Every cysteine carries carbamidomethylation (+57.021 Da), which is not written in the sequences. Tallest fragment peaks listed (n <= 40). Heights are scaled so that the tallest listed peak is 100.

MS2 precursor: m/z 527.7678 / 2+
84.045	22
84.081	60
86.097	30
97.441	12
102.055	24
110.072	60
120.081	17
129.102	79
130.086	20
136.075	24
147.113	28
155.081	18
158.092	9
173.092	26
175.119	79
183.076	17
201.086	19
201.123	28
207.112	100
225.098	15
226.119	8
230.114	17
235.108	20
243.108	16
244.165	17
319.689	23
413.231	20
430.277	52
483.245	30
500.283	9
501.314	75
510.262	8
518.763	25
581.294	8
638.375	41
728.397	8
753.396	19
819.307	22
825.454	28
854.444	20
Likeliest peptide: EATDHAAALR (high)
Mods: none
Mass error: +0.7 ppm
From protein: Kazrin (Kazn, Q69ZS8)
Protein positions: 219-228
Interpreted peaks: 175.119 -> y1 | 501.314 -> y5 | 110.072 -> imm. H | 430.277 -> y4 | 638.375 -> y6 | 86.097 -> imm. L/I | 173.092 -> a2 | 518.763 -> precursor-H2O++ | 102.055 -> a1 | 319.689 -> y6++ | 84.045 -> imm. E-H2O | 854.444 -> y8 | 753.396 -> y7 | 201.086 -> b2 | 183.076 -> b2-H2O | 158.092 -> y1-NH3

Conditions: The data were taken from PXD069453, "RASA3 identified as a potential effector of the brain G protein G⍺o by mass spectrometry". Sample from Mus musculus. Experimental condition: material: whole brain lysate immunoprecipitate; treatment: anti-Gαo IP, GDP; dose: 100 µM nucleotide; extract: gel plug in-gel tryptic digest. The proteins had been digested by trypsin. Spectra from Q Exactive Plus.